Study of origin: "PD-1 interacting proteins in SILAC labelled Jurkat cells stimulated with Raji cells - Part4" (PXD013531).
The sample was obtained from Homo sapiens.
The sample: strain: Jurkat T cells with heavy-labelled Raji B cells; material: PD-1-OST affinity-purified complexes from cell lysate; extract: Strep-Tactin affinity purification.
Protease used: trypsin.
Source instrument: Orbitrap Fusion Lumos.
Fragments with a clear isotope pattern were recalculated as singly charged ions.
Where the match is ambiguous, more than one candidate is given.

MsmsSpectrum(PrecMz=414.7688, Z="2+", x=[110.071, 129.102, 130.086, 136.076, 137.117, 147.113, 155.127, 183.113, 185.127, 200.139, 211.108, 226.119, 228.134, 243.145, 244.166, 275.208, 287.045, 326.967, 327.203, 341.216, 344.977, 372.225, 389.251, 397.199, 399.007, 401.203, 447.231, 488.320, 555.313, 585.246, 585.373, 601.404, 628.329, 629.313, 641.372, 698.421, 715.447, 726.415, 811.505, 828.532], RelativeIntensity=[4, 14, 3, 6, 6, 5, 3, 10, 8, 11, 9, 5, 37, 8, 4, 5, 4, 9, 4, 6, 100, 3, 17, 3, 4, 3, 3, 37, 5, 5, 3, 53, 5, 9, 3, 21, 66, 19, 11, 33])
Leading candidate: LNIVNKK
Certainty: 0.99
Modifications: none
Chemical formula: C37H69N11O10
Theoretical neutral mass: 827.5229 Da
Bond coverage: 6 of 6
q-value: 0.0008
From protein: Receptor-type tyrosine-protein phosphatase C (PTPRC, P08575)
Position in protein: 797-803
Precursor neutral mass: 827.523 Da
Marked peaks:
- 147.113: y1 +K
- 275.208: y2 +K
- 389.251: y3 +N
- 488.320: y4 +V
- 601.404: y5 +I
- 715.447: y6 +N
- 228.134: b2 +LN
- 341.216: b3 +I
- 129.102: y1-H2O
- 130.086: y1-NH3
- 372.225: y3-NH3
- 698.421: y6-NH3
- 211.108: b2-NH3
- 200.139: a2
- 828.532: precursor
- 243.145: int. NK
- 327.203: int. NIV